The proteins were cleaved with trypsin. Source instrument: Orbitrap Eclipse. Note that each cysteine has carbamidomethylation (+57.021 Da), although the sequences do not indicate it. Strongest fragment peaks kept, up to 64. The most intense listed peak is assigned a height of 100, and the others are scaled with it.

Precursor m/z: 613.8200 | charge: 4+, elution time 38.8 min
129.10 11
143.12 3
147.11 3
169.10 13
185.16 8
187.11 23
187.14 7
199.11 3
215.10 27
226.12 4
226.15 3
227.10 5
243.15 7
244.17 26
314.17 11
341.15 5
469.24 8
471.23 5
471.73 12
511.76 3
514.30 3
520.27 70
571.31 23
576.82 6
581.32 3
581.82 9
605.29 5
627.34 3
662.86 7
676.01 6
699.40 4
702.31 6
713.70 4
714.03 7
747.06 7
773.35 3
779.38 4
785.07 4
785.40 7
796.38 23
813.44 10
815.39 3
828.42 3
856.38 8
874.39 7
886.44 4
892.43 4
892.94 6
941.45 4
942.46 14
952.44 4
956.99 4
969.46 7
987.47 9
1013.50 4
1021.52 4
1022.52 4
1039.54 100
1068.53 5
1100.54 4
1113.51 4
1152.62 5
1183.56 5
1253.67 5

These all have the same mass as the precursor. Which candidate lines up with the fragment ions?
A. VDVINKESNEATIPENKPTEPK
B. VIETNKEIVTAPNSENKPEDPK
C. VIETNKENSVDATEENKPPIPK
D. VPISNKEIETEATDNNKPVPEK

Answer: A
Number of matched b and y ions: 19 for A, 3 for B, 5 for C and 5 for D.

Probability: 99%
Fragment ions:
129.10 → y1-H2O
147.11 → y1
187.11 → y3 2+
199.11 → internal PT
215.10 → b2
226.15 → y2-H2O
227.10 → internal PE
243.15 → internal NK
244.17 → y2
314.17 → b3
341.15 → internal PEN
469.24 → internal PENK
511.76 → y9-NH3 2+
520.27 → y9 2+
571.31 → y5
576.82 → y10 2+
627.34 → y11 2+
662.86 → y12 2+
676.01 → y18 3+
713.70 → y19 3+
714.03 → y19 3+ iso1
785.07 → y21 3+
785.40 → y21 3+ iso1
813.44 → y7
892.43 → y16 2+
892.94 → y16 2+ iso1
1013.50 → y18 2+
1021.52 → y9-H2O
1022.52 → y9-NH3
1039.54 → y9
1152.62 → y10
1253.67 → y11